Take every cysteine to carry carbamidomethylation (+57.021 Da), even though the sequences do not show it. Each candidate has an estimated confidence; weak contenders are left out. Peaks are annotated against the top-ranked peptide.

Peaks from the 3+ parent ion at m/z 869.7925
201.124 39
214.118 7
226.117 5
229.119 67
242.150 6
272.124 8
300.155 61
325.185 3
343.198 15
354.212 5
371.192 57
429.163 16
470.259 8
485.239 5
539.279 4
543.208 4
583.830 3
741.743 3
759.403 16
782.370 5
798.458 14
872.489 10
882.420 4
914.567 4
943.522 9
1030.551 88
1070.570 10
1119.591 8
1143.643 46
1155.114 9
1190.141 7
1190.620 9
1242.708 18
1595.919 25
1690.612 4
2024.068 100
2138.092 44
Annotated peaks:
759.403 → y6
872.489 → y7 +I
943.522 → y8 +A
1030.551 → y9 +S
1143.643 → y10 +I
1242.708 → y11 +V
1595.919 → y14 +PQK
798.458 → y14++
2024.068 → y18
2138.092 → y19 +N
1190.141 → y22++ +AAV
229.119 → b2 +VE
300.155 → b3 +A
371.192 → b4 +A
470.259 → b5 +V
201.124 → a2
343.198 → a4
214.118 → int VN
226.117 → int PQ
242.150 → int AAV
272.124 → int EAA
354.212 → int PQK
429.163 → int PSED
Interpretation: VEAAVNPSEDPQKVISAIENVIER (99%)
Monoisotopic mass: 2606.3552 Da
Backbone bonds with an ion: 12 of 23
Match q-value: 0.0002
Source protein: UPF0201 protein NVIE_025110 (NVIE_025110, A0A060HNQ6)
Location: 14-37

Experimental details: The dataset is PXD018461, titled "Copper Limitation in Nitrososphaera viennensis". Biological source: Nitrososphaera viennensis EN76. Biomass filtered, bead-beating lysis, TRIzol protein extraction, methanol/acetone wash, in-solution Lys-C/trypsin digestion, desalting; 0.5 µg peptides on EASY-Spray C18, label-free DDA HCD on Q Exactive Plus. Recorded for this sample: strain: EN76; material: cells; treatment: copper limitation (TETA chelator); time: 13 days; extract: TRIzol protein extract. Cleaved with trypsin. The instrument in this experiment was Q Exactive Plus. Fragment m/z values are singly charged equivalents where a charge could be assigned, and as recorded otherwise.